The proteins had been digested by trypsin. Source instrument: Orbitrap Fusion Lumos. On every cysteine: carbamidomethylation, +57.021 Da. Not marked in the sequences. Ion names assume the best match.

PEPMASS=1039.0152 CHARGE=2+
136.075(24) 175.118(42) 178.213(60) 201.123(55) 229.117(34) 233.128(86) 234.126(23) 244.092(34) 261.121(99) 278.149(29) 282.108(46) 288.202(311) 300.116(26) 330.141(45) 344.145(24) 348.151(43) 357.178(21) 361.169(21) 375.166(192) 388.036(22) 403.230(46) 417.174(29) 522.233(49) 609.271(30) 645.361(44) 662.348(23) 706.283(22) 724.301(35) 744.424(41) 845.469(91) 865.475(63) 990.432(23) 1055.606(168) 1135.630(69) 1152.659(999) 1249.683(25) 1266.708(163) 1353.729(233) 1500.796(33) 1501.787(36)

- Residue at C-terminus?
  Arginine, R.

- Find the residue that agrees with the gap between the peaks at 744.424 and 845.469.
  For a gap of 101.045, the match is threonine (T), with residue mass 101.048.

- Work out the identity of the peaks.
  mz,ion
175.118,y1 +R
288.202,y2 +I
403.230,y3 +D
645.361,y5 +LE
744.424,y6 +V
845.469,y7 +T
1055.606,y9 +PI
1152.659,y10 +P
1266.708,y11 +N
1353.729,y12 +S
1500.796,y13 +F
300.116,b3 +DSP
724.301,b6 +YNF
1135.630,y10-NH3
1249.683,y11-NH3
282.108,b3-H2O
706.283,b6-H2O
201.123,internal TV
229.117,internal DI
233.128,internal PY-CO
261.121,internal PY
375.166,internal PYN
522.233,internal PYNF
136.075,immonium Y
1501.787,y13 iso1

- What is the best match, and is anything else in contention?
  DSPYNFSNPPITVLEDIR
Certainty: 99%
Other possibilities: nothing close

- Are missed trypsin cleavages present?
  It has none.